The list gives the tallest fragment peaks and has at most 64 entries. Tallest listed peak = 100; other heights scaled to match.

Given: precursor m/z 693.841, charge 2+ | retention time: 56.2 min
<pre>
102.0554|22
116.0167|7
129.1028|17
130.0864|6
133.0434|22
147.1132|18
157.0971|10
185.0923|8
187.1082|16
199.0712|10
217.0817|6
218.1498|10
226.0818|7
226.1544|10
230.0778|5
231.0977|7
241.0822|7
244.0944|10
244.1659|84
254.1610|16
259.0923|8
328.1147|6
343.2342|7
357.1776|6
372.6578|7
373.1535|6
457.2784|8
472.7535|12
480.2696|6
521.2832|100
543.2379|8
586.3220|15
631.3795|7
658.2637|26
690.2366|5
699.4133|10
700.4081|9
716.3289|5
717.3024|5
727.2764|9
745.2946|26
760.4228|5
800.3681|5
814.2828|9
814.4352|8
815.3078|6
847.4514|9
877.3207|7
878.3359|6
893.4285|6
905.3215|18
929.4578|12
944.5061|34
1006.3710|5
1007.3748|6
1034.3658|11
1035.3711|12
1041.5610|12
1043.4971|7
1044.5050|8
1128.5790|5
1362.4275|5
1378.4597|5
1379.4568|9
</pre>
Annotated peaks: y11^2 = 521.2832, y10 = 944.5061, a1 = 102.0554, y1 = 147.1132, y1-H2O = 129.1028, y11 = 1041.5610, y10^2 = 472.7535, y2 = 218.1498, y9 = 847.4514, b2 = 259.0923, a2 = 231.0977, b2-H2O = 241.0822, y7 = 631.3795, y1-NH3 = 130.0864, b3-H2O = 328.1147, y12 = 1128.5790, y8 = 760.4228
Top candidate: EESPPSEATAAVAK
Reliability: 99%
Molecular formula: C58H95N15O24
Matched intensity: 36%
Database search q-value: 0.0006
Protein: DNA topoisomerase 2-alpha (TOP2A, O42130)
Position in protein: 1458-1471
Protein's organism: Gallus gallus
Precursor neutral mass: 1385.667 Da
Looks chimeric with: RPC[Carbamidomethyl]EDSC[Carbamidomethyl]ENDDIENVPK/3 at m/z 692.96, with y2 = 244.1659, b2 = 254.1610, y3 = 343.2342, y4 = 457.2784, b4 = 543.2379, y5 = 586.3220, b5 = 658.2637, b6 = 745.2946, y7 = 814.4352, b7 = 905.3215, y8 = 929.4578, b8 = 1034.3658, y9 = 1043.4971, b11 = 1378.4597

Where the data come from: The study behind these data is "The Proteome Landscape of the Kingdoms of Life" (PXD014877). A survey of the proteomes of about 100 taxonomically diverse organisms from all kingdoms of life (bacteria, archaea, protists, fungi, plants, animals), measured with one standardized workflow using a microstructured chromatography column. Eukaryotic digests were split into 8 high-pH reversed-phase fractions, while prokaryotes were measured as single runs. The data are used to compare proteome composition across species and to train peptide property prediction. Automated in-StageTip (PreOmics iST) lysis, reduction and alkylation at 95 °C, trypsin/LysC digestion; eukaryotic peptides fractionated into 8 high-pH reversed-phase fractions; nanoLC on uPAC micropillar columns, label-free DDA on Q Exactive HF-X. Conditions of this sample: organism: Gallus gallus; fraction: high-pH fraction 7. Enzyme: trypsin. The fragments were produced by HCD.